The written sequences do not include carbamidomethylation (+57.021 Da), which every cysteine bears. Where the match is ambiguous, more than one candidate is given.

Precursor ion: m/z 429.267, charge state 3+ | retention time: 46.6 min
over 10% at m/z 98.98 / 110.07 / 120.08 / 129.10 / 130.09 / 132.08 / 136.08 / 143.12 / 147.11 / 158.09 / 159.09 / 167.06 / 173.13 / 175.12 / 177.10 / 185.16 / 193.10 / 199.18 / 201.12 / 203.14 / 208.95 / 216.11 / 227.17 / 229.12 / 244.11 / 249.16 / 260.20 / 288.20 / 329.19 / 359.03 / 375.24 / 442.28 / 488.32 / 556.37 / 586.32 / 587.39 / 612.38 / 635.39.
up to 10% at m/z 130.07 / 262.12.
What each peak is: y1-NH3+ (158.09), y1+ (175.12), y2+ (288.20), y3+ (375.24), y4+ (488.32), b5+ (586.32), y5+ (587.39)
Match: SKEQLLVLSLR
Assignment confidence: confident
Other candidates: none close
Calculated mass: 1284.7765 Da; Intensity explained: 24%; From protein: Inositol polyphosphate 4-phosphatase type II (INPP4B, O15327); Position in protein: 158-168; Observed mass: 1284.779 Da; Residues whose order the peaks leave open: S1-L5

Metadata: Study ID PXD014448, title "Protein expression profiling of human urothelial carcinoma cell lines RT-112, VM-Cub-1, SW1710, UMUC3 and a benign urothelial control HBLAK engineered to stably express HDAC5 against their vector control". Source organism: Homo sapiens. Sample conditions: strain: RT-112; material: cultured cells; genotype: empty vector control; health: urothelial carcinoma; medium: DMEM GlutaMAX with 10% fetal calf serum. The enzyme used for digestion was trypsin. Instrument = Q Exactive; fragmentation = HCD.